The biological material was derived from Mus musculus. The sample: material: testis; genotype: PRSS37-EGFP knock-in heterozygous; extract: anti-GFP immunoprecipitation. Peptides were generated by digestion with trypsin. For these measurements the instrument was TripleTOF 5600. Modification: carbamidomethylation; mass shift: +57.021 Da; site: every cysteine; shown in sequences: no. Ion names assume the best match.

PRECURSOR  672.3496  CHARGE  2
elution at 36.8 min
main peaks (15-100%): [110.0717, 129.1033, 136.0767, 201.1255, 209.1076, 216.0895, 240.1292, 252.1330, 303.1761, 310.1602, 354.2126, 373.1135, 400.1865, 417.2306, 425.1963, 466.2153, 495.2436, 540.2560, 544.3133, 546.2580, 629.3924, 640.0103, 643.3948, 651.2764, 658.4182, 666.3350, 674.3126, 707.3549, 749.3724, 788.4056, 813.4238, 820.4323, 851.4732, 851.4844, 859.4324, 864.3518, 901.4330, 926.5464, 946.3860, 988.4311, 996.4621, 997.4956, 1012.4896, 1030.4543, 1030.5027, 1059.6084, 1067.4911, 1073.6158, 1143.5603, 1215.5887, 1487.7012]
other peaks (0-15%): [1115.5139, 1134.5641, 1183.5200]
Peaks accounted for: {"y(2)": 303.1761, "y(4)": 546.2580, "y(5)": 674.3126, "y(7)": 901.4330, "y(8)": 1030.5027, "y(9)": 1143.5603, "b(2)": 201.1255, "y(3)-NH3": 400.1865, "y(8)-H2O": 1012.4896, "b(5)-NH3": 540.2560}
Assignment: SLIENLQENQR
Chance of being right: 99%
Mods: none; Calculated monoisotopic mass: 1342.6841 Da; Matched intensity: 18%; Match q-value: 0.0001; Source protein: Pericentrin (Pcnt, P48725); Protein positions: 1444-1454; Organism: Mus musculus; Stretches of unproven order: S1-L2, N5-L6, E8-N9, Q10-R11